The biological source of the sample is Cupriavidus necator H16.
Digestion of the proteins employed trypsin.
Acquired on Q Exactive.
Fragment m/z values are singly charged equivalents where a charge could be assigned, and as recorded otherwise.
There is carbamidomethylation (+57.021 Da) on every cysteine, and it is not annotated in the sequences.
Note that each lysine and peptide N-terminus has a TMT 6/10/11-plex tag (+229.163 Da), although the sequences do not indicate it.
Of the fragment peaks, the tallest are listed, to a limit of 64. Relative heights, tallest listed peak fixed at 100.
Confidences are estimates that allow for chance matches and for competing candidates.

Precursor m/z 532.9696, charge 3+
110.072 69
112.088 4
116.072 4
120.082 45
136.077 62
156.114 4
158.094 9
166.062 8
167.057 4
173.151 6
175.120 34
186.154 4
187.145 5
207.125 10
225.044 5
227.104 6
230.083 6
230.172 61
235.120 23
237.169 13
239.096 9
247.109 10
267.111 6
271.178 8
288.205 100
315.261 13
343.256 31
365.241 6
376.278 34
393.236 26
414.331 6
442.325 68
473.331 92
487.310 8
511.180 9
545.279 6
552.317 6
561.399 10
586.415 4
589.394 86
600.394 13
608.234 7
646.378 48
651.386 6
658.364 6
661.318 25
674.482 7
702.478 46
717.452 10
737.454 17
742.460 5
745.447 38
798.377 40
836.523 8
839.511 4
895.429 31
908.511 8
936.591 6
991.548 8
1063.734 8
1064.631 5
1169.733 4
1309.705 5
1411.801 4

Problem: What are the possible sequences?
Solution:
1. IVFLPHEEDLR (confident)

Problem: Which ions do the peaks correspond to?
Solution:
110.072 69 imm H
112.088 4 imm R-NH3
116.072 4 unassigned
120.082 45 imm F
136.077 62 unassigned
156.114 4 unassigned
158.094 9 y1-NH3
166.062 8 unassigned
167.057 4 unassigned
173.151 6 unassigned
175.120 34 y1
186.154 4 unassigned
187.145 5 unassigned
207.125 10 internal PH-CO
225.044 5 unassigned
227.104 6 unassigned
230.083 6 unassigned
230.172 61 intact tag
235.120 23 internal PH
237.169 13 unassigned
239.096 9 unassigned
247.109 10 unassigned
267.111 6 internal HE
271.178 8 y2-NH3
288.205 100 y2
315.261 13 a1
343.256 31 b1
365.241 6 unassigned
376.278 34 unassigned
393.236 26 unassigned
414.331 6 a2
442.325 68 b2
473.331 92 unassigned
487.310 8 unassigned
511.180 9 internal HEED
545.279 6 unassigned
552.317 6 unassigned
561.399 10 a3
586.415 4 unassigned
589.394 86 b3
600.394 13 unassigned
608.234 7 internal PHEED
646.378 48 unassigned
651.386 6 unassigned
658.364 6 unassigned
661.318 25 y5
674.482 7 a4
702.478 46 b4
717.452 10 unassigned
737.454 17 unassigned
742.460 5 unassigned
745.447 38 unassigned
798.377 40 y6
836.523 8 unassigned
839.511 4 unassigned
895.429 31 y7
908.511 8 unassigned
936.591 6 b6
991.548 8 unassigned
1063.734 8 unassigned
1064.631 5 unassigned
1169.733 4 unassigned
1309.705 5 b9
1411.801 4 unassigned

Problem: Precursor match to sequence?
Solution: The expected m/z is 532.9698, making the error -0.3 ppm.

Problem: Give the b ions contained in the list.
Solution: b1, b2, b3, b4, b6 and b9.

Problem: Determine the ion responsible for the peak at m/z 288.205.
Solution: The ion y2 gives the peak at m/z 288.205; it corresponds to the last 2 residues (LR), charge 1+.